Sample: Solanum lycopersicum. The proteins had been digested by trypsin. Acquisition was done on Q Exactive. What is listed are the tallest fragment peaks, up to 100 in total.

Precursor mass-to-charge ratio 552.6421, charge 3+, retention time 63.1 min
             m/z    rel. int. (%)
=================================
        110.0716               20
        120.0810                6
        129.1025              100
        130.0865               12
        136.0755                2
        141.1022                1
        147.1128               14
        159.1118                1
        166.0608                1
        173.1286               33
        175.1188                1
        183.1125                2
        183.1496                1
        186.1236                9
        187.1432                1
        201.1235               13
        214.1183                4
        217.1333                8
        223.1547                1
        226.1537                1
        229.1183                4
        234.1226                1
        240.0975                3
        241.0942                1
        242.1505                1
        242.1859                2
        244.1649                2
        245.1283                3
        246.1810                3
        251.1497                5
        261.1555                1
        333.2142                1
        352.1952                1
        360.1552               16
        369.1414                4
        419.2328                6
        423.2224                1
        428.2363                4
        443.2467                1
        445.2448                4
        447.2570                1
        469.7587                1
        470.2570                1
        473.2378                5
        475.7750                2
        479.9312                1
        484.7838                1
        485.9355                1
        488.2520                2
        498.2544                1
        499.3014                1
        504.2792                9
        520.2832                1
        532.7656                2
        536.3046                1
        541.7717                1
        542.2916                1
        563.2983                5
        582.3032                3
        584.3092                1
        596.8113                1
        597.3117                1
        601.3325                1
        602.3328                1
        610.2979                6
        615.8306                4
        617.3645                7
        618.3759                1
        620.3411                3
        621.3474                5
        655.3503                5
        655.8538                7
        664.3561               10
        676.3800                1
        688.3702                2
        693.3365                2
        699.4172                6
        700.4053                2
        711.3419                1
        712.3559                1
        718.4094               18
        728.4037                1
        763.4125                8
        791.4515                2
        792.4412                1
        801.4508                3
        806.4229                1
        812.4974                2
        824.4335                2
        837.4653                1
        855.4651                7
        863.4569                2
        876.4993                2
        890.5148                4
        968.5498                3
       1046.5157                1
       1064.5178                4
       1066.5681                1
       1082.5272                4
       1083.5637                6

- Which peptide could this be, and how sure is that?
  SLKPFDLHTIGNSVK (near certain, 99%)

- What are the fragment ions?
  imm(H) = 110.07, imm(F) = 120.08, y1-H2O = 129.10, y1-NH3 = 130.09, y1 = 147.11, a2 = 173.13, b2-H2O = 183.11, b2 = 201.12, int(PF-CO) = 217.13, int(LH-CO) = 223.15, int(KP) = 226.15, int(LK) = 242.19, int(PF) = 245.13, y2 = 246.18, int(LH) = 251.15, y3 = 333.21, int(LHT) = 352.20, int(PFD) = 360.16, y8-H2O^2+ = 419.23, y8^2+ = 428.24, y4 = 447.26, b8^2+ = 469.76, b8^2+ iso1 = 470.26, int(PFDL) = 473.24, y9-H2O^2+ = 475.78, y9^2+ = 484.78, y13^3+ = 485.94, int(KPFD) = 488.25, y5 = 504.28, b9^2+ = 520.28, y10^2+ = 542.29, b11-NH3^2+ = 596.81, b11-NH3^2+ iso1 = 597.31, int(PFDLH) = 610.30, y11^2+ = 615.83, y6 = 617.36, y12-H2O^2+ = 655.35, y12-H2O^2+ iso1 = 655.85, y12^2+ = 664.36, b6 = 688.37, y7-H2O = 700.41, int(PFDLHT) = 711.34, y7 = 718.41, y13^2+ = 728.40, b7 = 801.45, y8-H2O = 837.47, y8 = 855.47, y9 = 968.55, y10-NH3 = 1066.57, y10 = 1083.56
Likely also present: EVISILM(+15.99)QR, 2+, precursor 552.81. Ions: y1 = 175.12, b2 = 229.12, y4 = 563.30, y5 = 676.38, y6 = 763.41, y7 = 876.50